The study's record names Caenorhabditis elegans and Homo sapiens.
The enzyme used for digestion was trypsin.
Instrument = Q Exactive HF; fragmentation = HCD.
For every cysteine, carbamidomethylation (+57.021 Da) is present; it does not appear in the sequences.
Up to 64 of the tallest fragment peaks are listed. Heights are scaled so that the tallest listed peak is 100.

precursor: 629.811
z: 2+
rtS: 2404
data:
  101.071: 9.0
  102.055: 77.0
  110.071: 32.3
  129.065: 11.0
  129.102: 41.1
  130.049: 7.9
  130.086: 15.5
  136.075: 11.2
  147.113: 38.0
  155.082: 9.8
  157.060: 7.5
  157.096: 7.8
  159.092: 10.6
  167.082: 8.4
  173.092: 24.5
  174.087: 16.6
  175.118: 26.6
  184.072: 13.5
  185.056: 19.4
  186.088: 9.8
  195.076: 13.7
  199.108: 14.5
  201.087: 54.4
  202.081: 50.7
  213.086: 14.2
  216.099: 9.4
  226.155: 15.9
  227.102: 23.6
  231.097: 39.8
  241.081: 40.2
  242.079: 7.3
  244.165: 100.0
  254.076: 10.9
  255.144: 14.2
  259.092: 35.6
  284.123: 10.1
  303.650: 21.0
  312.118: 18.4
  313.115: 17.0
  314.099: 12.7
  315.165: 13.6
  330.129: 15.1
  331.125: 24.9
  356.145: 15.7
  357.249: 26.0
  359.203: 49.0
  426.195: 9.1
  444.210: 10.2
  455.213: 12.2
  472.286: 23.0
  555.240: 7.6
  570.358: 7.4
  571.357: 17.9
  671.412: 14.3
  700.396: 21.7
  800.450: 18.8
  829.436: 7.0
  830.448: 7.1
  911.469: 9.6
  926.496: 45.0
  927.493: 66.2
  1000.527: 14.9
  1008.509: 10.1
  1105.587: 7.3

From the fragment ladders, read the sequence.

A neutral mass of 1257.607 Da follows from the precursor at m/z 629.811 with charge 2+.

y series, reading in from the C-terminus, initial value water plus a proton (19.018):
y1 147.113: +128.095 = K
y2 244.165: +97.052 = P
y3 357.249: +113.084 = L/I
y5 570.358: +213.109 = maybe G + R, or N + V; order not shown
y6 671.412: +101.054 = T
y7 800.450: +129.038 = E
y9 1000.527: +200.077 = maybe A + E; order not shown
From the final y ion to the full peptide (MH+): 258.09 = possibly E + E

Take a proton (1.007) as the start and read the b series from the N-terminus:
b2 259.092: +258.085 = possibly E + E
b3 330.129: +71.037 = A

The complement of y 800.450 lies 129.04 from b 330.129: E

Reading, N- to C-terminus: [gap 258.085]AEET[gap 213.109]LPK (unresolved stretches are given as masses). Any L could be I.

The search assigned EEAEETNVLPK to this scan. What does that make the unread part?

The gap of 258.085 is EE, calculated 258.085.
The gap of 213.109 is NV, calculated 213.111.
Calculated mass 1257.609 Da; observed 1257.607 Da.

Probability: 0.99
Identified fragments: {"102.06": "a(1)+", "129.10": "y(1)-H2O+", "130.09": "y(1)-NH3+", "147.11": "y(1)+", "226.16": "y(2)-H2O+", "231.10": "a(2)+", "241.08": "b(2)-H2O+", "244.17": "y(2)+", "259.09": "b(2)+", "312.12": "b(3)-H2O+", "315.17": "int(TNV)", "330.13": "b(3)+", "357.25": "y(3)+", "444.21": "int(ETNV)", "570.36": "y(5)+", "671.41": "y(6)+", "800.45": "y(7)+", "1000.53": "y(9)+"}